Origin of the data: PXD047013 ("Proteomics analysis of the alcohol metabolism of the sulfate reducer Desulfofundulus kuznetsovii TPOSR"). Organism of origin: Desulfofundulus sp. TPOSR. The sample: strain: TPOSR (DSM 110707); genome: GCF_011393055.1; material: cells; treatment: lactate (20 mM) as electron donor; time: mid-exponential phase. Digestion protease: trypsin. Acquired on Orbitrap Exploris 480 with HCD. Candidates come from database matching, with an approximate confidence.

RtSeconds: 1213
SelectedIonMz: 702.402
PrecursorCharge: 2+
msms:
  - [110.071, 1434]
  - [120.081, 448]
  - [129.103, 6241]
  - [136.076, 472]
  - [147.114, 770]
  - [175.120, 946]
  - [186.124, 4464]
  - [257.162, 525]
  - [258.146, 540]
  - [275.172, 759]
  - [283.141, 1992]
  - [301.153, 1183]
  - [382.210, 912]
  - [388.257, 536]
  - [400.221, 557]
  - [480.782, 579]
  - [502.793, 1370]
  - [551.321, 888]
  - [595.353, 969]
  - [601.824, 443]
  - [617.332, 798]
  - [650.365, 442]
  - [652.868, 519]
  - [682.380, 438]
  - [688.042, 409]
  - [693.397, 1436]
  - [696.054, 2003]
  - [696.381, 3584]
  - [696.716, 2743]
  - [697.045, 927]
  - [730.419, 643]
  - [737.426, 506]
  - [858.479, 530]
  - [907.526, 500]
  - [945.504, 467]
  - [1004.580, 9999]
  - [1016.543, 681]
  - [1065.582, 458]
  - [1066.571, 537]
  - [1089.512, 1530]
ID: VDGKPGLSVYIQK 0.99
Share of listed intensity explained: 55%
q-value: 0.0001
Fragment ions:
| m/z | ion |
|---|---|
| 129.103 | y1-H2O |
| 136.076 | Imm-Y |
| 147.114 | y1 |
| 257.162 | y2-H2O |
| 258.146 | y2-NH3 |
| 275.172 | y2 |
| 301.153 | internal DGK |
| 382.210 | b4-H2O |
| 388.257 | y3 |
| 400.221 | b4 |
| 502.793 | y9++ |
| 551.321 | y4 |
| 595.353 | y11++ |
| 617.332 | internal PGLSVY |
| 652.868 | y12++ |
| 693.397 | precursor-H2O++ |
| 737.426 | y6 |
| 907.526 | y8 |
| 1004.580 | y9 |
| 1016.543 | b10 |